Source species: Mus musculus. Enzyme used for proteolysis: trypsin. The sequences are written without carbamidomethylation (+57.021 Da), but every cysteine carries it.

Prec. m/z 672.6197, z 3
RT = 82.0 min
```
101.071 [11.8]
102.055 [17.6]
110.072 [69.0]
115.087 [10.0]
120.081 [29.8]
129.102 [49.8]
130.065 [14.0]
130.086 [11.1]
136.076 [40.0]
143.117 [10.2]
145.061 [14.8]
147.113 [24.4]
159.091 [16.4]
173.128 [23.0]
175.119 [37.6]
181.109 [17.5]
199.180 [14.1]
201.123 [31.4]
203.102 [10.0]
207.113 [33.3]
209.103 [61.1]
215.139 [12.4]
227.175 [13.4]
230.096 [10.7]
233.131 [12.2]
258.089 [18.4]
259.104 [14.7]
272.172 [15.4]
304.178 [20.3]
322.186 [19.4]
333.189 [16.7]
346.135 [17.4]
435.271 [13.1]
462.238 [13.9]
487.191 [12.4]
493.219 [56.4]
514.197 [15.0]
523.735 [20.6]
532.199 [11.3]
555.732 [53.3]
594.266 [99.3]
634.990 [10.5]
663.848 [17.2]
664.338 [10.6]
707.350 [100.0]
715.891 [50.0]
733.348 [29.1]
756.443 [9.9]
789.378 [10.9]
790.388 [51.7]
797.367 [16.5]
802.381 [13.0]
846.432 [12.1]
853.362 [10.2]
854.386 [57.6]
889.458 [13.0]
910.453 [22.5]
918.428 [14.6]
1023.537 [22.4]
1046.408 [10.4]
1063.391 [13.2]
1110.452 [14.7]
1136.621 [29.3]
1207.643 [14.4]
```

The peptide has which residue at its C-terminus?
Residue: arginine (R).

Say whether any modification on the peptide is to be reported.
Yes. To report: oxidation on M12.

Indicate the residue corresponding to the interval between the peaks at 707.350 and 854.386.
The residue mass of methionine (M) with oxidation is 147.035, which matches the gap of 147.036.

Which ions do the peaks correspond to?
175.12: y1
333.19: y3
493.22: y4
594.27: y5
707.35: y6
854.39: y7
145.06: b2
259.10: b3
346.14: b4
1063.39: b10
790.39: y7-CH4SO
889.46: y8-CH4SO
102.06: Imm-E
159.09: Imm-W

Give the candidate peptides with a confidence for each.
{"SGNSWTEGDEVM(ox)LTCSAR": "99%"}

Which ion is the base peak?
The identity of the m/z 707.350 peak is y6: the last 6 residues (LTCSAR), charge 1+.

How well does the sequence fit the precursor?
That is an error of +0.6 ppm, since the calculated m/z is 672.6193.